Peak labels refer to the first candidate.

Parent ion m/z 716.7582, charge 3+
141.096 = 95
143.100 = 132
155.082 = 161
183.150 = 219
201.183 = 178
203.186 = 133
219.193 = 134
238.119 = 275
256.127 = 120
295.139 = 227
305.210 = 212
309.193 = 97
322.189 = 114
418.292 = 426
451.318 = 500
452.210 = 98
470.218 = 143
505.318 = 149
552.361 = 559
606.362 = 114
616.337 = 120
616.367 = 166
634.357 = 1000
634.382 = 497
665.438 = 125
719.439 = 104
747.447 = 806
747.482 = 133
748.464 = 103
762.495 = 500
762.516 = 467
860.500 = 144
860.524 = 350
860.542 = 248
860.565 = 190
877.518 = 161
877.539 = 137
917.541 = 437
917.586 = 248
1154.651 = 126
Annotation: y1 = 451.318, y2 = 552.361, y3 = 665.438, y4 = 762.495, y5 = 877.539, y9(2+) = 616.367, b1 = 418.292, b3 = 634.382, b4 = 747.447, b5 = 860.542, y5-NH3 = 860.500, b9-H2O = 1154.651, internal GP = 155.082, internal PGT-H2O = 238.119, internal PGT = 256.127, cleaved tag = 305.210
Proposed peptide: (itraq8)-ISEILGPGTVDPLTK(itraq8) - 0.99
Calculated mass: 2147.2663 Da; Precursor mass error: -6.3 ppm; Matched intensity: 49%; Bonds covered: 10 of 14; Source protein: Serpin domain-containing protein (SERPINB8, A0ABI7X6X0); Residues: 144-158; Taxon: Felis catus; Stretches of unproven order: S2-E3, P7-V10

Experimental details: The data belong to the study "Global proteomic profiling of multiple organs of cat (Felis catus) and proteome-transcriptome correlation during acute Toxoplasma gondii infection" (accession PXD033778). Organism(s): Felis catus. Recorded for this sample: time: 7 days post-infection. The digestion used trypsin. Data were collected on TripleTOF 5600.